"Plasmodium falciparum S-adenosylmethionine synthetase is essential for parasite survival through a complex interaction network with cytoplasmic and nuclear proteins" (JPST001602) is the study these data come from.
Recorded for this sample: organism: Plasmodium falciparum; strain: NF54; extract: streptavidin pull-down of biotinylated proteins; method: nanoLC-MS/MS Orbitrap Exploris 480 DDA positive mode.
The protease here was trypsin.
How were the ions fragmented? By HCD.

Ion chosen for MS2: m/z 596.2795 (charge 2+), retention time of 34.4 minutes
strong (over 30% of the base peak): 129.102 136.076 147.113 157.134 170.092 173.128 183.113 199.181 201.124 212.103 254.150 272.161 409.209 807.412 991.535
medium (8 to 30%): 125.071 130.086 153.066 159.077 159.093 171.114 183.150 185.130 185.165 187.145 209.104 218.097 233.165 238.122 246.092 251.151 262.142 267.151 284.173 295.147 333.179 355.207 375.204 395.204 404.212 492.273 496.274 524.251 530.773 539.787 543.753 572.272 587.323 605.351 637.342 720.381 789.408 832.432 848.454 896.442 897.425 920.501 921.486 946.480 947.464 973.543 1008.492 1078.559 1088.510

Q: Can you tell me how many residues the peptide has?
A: It contains 9 residues.

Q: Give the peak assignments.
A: 129.102 (y1-18), 130.086 (y1-17), 136.076 (imm. Y), 147.113 (y1), 218.097 (a2), 246.092 (b2), 262.142 (y2), 409.209 (y3), 572.272 (y4), 832.432 (y6), 946.480 (y7)

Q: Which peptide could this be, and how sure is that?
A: NMNFLYFDK
How sure: very strong, 99%